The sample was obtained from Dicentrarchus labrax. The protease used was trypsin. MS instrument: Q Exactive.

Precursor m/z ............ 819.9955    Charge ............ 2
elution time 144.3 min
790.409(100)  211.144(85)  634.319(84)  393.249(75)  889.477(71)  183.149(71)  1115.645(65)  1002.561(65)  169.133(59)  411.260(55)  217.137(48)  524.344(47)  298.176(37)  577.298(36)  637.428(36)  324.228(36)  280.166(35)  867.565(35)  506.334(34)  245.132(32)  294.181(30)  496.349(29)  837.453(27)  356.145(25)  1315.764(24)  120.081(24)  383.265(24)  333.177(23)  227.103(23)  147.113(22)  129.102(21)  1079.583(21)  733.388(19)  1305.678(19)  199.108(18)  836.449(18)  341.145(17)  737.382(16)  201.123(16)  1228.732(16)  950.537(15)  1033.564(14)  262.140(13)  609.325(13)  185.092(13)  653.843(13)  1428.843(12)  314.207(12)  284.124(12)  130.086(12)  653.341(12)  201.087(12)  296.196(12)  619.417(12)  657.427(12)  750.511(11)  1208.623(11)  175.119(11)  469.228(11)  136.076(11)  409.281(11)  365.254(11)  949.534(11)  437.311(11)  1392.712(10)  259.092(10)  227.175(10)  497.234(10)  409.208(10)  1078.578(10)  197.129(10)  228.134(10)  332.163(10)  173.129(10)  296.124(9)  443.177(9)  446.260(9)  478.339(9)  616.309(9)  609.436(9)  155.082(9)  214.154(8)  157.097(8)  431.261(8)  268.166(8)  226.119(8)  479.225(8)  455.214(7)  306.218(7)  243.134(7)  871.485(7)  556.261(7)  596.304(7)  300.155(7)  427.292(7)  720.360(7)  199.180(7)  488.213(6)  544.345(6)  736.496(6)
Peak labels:
147.113: y1
294.181: y2
409.208: y3
577.298: y5
634.319: y6
733.388: y7
790.409: y8
889.477: y9
1002.561: y10
1115.645: y11
1228.732: y12
1315.764: y13
1428.843: y14
211.144: b2
324.228: b3
411.260: b4
524.344: b5
637.428: b6
750.511: b7
129.102: y1-H2O
130.086: y1-NH3
616.309: y6-H2O
306.218: b3-H2O
393.249: b4-H2O
506.334: b5-H2O
619.417: b6-H2O
183.149: a2
383.265: a4
496.349: a5
609.436: a6
155.082: internal GP
157.097: internal VG
173.129: internal LS-CO
199.180: internal II-CO
201.123: internal LS
226.119: internal GPA
227.175: internal II
280.166: internal PLS-H2O
284.124: internal PAD
296.196: internal LSI-H2O
298.176: internal PLS
314.207: internal LSI
341.145: internal GPAD
427.292: internal LSII
120.081: immonium F
Top candidate: LPLSIIIVGVGPADFK
Confidence: 99%
Precursor mass error: +0.5 ppm | Share of listed intensity explained: 64% | Bond coverage: 13 of 15 | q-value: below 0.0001 | From protein: Cpne1 protein (CPNE1, E6ZGF6) | Neutral mass: 1637.976 Da
Looks chimeric with: LMSPEEIVQYIADK (2+, m/z 818.42): b2 245.132, y2 262.140, b3 332.163, y3 333.177, y4 446.260, y5 609.325, y6 737.382, y7 836.449, y8 949.534, y9 1078.578